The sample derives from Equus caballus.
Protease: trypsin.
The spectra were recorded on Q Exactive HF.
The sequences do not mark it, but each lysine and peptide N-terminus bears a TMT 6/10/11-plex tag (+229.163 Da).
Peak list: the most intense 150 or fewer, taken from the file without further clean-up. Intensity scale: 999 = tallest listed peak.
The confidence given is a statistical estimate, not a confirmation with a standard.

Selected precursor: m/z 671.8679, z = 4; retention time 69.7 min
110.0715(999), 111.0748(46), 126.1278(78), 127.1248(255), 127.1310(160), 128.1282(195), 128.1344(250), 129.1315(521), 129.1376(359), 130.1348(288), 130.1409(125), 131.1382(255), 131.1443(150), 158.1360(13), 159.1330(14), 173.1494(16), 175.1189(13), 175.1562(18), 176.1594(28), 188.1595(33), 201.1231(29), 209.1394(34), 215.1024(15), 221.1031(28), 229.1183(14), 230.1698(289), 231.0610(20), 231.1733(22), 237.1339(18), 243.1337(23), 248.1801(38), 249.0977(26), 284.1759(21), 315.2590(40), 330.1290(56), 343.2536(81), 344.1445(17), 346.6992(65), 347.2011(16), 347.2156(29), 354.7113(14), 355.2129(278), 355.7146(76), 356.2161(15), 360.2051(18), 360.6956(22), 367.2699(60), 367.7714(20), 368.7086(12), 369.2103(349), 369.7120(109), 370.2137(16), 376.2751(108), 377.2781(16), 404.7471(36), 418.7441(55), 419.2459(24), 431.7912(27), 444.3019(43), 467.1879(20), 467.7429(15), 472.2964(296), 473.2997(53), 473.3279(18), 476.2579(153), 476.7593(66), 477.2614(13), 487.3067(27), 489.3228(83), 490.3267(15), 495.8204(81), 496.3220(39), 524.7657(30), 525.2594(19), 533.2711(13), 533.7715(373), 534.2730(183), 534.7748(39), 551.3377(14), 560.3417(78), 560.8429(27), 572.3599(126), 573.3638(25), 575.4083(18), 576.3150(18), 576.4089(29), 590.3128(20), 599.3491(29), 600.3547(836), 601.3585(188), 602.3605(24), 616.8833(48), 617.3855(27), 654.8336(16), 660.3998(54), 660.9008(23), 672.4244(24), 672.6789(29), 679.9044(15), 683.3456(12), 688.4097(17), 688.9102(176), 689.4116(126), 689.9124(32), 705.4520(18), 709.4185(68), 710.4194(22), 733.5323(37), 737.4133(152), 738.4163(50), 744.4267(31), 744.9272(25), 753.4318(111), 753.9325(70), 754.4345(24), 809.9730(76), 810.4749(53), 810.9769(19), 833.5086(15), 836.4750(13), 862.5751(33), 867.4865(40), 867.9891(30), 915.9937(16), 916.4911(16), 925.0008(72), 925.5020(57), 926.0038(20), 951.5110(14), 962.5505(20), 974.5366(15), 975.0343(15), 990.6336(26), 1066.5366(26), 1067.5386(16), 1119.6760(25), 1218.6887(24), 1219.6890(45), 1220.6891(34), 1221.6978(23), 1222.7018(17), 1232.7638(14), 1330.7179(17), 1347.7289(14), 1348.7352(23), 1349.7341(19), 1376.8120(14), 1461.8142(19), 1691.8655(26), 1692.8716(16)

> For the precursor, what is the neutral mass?
The calculation (m/z − 1.00728) × 4 returns 2683.442 Da.

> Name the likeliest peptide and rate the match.
LEQHVDDLEGSLEQEKK, very strong

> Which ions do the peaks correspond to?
[(110.0715, "Imm-H"), (111.0748, "Imm-H iso1"), (126.1278, "reporter"), (127.1248, "reporter"), (127.1310, "reporter"), (128.1282, "reporter"), (128.1344, "reporter"), (129.1315, "reporter"), (129.1376, "reporter"), (130.1348, "reporter"), (130.1409, "reporter"), (131.1382, "reporter"), (131.1443, "reporter"), (201.1231, "internal-SL"), (209.1394, "internal-HV-CO"), (215.1024, "internal-VD"), (229.1183, "internal-DL"), (230.1698, "whole tag"), (231.0610, "internal-DD"), (231.1733, "whole tag iso1"), (237.1339, "internal-HV"), (243.1337, "internal-LE"), (315.2590, "a1"), (330.1290, "internal-VDD"), (343.2536, "b1"), (344.1445, "internal-DDL"), (360.2051, "b4-H2O²⁺"), (360.6956, "b4-NH3²⁺"), (367.2699, "y2²⁺"), (367.7714, "y2²⁺ iso1"), (369.2103, "b4²⁺"), (369.7120, "b4²⁺ iso1"), (370.2137, "b4²⁺ iso2"), (376.2751, "y1"), (377.2781, "y1 iso1"), (418.7441, "b5²⁺"), (419.2459, "b5²⁺ iso1"), (431.7912, "y3²⁺"), (444.3019, "a2"), (467.1879, "internal-HVDD"), (467.7429, "b6-NH3²⁺"), (472.2964, "b2"), (473.2997, "b2 iso1"), (476.2579, "b6²⁺"), (476.7593, "b6²⁺ iso1"), (477.2614, "b6²⁺ iso2"), (487.3067, "y4-NH3²⁺"), (495.8204, "y4²⁺"), (496.3220, "y4²⁺ iso1"), (524.7657, "b7-H2O²⁺"), (525.2594, "b7-NH3²⁺"), (533.7715, "b7²⁺"), (534.2730, "b7²⁺ iso1"), (534.7748, "b7²⁺ iso2"), (551.3377, "y5-H2O²⁺"), (560.3417, "y5²⁺"), (560.8429, "y5²⁺ iso1"), (572.3599, "a3"), (573.3638, "a3 iso1"), (590.3128, "b8²⁺"), (600.3547, "b3"), (601.3585, "b3 iso1"), (602.3605, "b3 iso2"), (616.8833, "y6²⁺"), (617.3855, "y6²⁺ iso1"), (654.8336, "b9²⁺"), (660.3998, "y7²⁺"), (660.9008, "y7²⁺ iso1"), (679.9044, "y8-H2O²⁺"), (683.3456, "b10²⁺"), (688.9102, "y8²⁺"), (689.4116, "y8²⁺ iso1"), (689.9124, "y8²⁺ iso2"), (709.4185, "a4"), (710.4194, "a4 iso1"), (733.5323, "y2"), (737.4133, "b4"), (738.4163, "b4 iso1"), (744.4267, "y9-H2O²⁺"), (744.9272, "y9-H2O²⁺ iso1"), (753.4318, "y9²⁺"), (753.9325, "y9²⁺ iso1"), (754.4345, "y9²⁺ iso2"), (809.9730, "y10²⁺"), (810.4749, "y10²⁺ iso1"), (810.9769, "y10²⁺ iso2"), (836.4750, "b5"), (862.5751, "y3"), (867.4865, "y11²⁺"), (867.9891, "y11²⁺ iso1"), (915.9937, "y12-H2O²⁺"), (916.4911, "y12-H2O²⁺ iso1"), (925.0008, "y12²⁺"), (925.5020, "y12²⁺ iso1"), (926.0038, "y12²⁺ iso2"), (951.5110, "b6"), (974.5366, "y13²⁺"), (975.0343, "y13²⁺ iso1"), (990.6336, "y4"), (1066.5366, "b7"), (1067.5386, "b7 iso1"), (1119.6760, "y5"), (1232.7638, "y6"), (1376.8120, "y8")]